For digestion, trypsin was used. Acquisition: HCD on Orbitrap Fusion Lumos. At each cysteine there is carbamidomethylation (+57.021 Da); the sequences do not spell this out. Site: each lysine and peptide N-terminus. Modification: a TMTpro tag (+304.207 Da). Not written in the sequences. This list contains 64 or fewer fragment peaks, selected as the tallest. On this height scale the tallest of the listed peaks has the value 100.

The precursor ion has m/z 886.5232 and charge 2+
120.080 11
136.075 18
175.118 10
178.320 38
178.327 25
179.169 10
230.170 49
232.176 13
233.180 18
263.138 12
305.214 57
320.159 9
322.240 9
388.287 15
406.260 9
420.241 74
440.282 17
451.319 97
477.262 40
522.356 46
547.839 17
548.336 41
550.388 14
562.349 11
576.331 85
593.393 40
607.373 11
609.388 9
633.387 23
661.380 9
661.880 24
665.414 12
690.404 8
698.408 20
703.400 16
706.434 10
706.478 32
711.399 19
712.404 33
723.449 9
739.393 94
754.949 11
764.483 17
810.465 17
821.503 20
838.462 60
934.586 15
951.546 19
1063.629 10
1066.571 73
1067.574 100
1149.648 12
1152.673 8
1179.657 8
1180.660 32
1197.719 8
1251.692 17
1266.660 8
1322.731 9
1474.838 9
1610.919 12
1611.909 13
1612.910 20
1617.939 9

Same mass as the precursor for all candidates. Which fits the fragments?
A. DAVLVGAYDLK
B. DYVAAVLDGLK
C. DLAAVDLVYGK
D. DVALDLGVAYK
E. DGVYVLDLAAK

E (DGVYVLDLAAK).

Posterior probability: 0.99
Ion assignments:
ion	m/z
y1+	451.319
y2+	522.356
y3+	593.393
y4+	706.478
y5+	821.503
y6+	934.586
b1+	420.241
b2+	477.262
b3+	576.331
b4+	739.393
b5+	838.462
b6+	951.546
b7+	1066.571
b8+	1179.657
a3+	548.336
a4+	711.399
a5+	810.465
internal-VY	263.138
internal-GVY	320.159
imm. Y	136.075
whole tag	305.214